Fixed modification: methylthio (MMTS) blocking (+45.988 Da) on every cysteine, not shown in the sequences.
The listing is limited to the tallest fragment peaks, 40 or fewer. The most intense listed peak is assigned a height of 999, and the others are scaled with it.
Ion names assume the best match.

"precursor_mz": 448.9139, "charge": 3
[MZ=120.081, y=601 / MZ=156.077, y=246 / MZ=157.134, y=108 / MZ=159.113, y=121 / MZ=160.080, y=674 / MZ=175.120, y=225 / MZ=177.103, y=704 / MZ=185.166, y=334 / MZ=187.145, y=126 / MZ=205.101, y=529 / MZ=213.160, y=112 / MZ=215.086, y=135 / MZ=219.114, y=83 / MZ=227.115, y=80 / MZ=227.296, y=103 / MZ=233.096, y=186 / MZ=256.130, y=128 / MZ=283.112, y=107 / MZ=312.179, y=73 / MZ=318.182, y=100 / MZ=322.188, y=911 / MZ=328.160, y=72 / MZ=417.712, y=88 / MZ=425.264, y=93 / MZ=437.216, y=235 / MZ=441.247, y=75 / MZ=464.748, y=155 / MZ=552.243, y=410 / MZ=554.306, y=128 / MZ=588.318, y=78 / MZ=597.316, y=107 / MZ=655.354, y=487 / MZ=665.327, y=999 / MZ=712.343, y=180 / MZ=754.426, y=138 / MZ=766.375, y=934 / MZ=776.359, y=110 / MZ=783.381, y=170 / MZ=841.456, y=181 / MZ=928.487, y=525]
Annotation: 175.120 -> y1 +R; 312.179 -> y2 +H; 425.264 -> y3 +L; 554.306 -> y4 +E; 655.354 -> y5 +T; 754.426 -> y6 +V; 841.456 -> y7 +S; 928.487 -> y8 +S; 464.748 -> y8²⁺; 205.101 -> b2 +GF; 318.182 -> b3 +L; 177.103 -> a2; 120.081 -> Imm-F
Top candidate: GFLVSSVTELHR (99%)
Modifications: none; Elemental formula: C60H97N17O18; Calculated mass: 1343.7197 Da; Error: +0.1 ppm; Intensity explained: 36%; Bonds covered: 10 of 11

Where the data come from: Taxonomy: Arabidopsis thaliana. The sample: strain: Col-0; material: seedlings, 7-day-old; extract: streptavidin pull-down of biotinylated proteins, on-bead trypsin digest. Digestion protease: trypsin. Data were collected with HCD fragmentation on Orbitrap Exploris 480.